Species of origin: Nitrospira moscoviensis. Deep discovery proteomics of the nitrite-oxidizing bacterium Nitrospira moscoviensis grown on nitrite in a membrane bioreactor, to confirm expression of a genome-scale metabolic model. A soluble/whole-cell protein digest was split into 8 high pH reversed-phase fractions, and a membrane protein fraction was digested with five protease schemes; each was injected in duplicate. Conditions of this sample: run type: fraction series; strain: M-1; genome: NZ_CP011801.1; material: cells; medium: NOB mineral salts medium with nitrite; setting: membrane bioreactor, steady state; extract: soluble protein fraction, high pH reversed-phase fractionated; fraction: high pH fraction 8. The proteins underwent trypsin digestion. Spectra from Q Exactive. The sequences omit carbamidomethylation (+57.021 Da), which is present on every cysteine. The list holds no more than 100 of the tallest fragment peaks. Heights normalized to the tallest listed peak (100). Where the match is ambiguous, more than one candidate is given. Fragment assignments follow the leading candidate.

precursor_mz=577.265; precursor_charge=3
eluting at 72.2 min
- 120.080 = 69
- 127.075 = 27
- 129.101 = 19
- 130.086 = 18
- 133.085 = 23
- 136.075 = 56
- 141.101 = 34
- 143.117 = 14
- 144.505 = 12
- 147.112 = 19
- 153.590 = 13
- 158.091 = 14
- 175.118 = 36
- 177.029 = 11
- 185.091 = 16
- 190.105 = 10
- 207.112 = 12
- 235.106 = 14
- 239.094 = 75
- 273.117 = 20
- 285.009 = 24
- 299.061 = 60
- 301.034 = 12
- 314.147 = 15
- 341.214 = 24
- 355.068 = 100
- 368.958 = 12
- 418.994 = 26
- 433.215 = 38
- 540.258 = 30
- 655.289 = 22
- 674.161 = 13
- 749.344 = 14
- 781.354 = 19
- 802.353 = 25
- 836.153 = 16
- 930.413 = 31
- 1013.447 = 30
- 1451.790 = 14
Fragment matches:
y1	175.12
y4	540.26
y5	655.29
y6	802.35
y8	930.41
y13++	781.35
y1-NH3	158.09
y9-CH4SO	1013.45
y13-CH4SO++	749.34
a2	141.10
Imm-F	120.08
Sequence: APSFIHM(+15.99)GAFDFMSR - high
PTMs: oxidation on M7; Chemical formula: C78H112N20O21S2; Calculated mass: 1728.7752 Da; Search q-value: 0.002; From protein: NADH-quinone oxidoreductase subunit D (nuoD, A0A0K2G6W7); Protein positions: 377-391; Measured neutral mass: 1728.773 Da; Order taken from the database: A1-P2, S3-M7, G8-A9, F12-S14